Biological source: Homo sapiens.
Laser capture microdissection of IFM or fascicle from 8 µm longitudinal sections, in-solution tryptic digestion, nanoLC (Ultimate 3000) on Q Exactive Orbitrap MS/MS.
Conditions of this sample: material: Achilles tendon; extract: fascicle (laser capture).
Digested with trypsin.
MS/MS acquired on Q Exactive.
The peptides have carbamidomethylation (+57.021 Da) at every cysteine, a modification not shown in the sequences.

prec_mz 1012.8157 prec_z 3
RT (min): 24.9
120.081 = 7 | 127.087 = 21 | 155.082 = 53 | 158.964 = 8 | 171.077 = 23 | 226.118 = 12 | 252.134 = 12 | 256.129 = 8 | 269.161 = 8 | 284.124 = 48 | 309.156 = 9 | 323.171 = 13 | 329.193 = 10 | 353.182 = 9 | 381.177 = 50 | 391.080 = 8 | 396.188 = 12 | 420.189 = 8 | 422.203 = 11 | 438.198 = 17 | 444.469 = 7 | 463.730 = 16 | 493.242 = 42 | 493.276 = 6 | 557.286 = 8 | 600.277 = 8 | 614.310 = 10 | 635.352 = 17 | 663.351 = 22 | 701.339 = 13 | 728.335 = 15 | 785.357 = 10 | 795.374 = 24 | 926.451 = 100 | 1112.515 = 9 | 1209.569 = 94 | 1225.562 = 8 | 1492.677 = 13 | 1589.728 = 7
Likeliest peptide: GLP(ox)GPPGAP(ox)GPQGFQGPPGEPGEPGASGPMGPR (30%); something else (70%)
Measured neutral mass: 3035.425 Da
Fragment matches: 329.19 (y3 +GPR) | 557.29 (y5 +PM) | 614.31 (y6 +G) | 701.34 (y7 +S) | 926.45 (y10 +PGA) | 463.73 (y10(2+)) | 1112.52 (y12 +GE) | 1209.57 (y13 +P) | 1492.68 (y16 +PGE) | 1589.73 (y17 +P) | 795.37 (y17(2+)) | 663.35 (b8) | 323.17 (b4-H2O) | 635.35 (a8) | 127.09 (int(GP-CO)) | 155.08 (int(GP)) | 171.08 (int(P(ox)G)) | 226.12 (int(PQ)) | 252.13 (int(GPP)) | 284.12 (int(PGE)) | 309.16 (int(GPPG)) | 381.18 (int(PPGE)) | 396.19 (int(P(ox)GPQ)) | 422.20 (int(P(ox)GPPG)) | 438.20 (int(PGEPG)) | 493.24 (int(P(ox)GPPGA)) | 600.28 (int(P(ox)GPQGF)) | 120.08 (imm(F))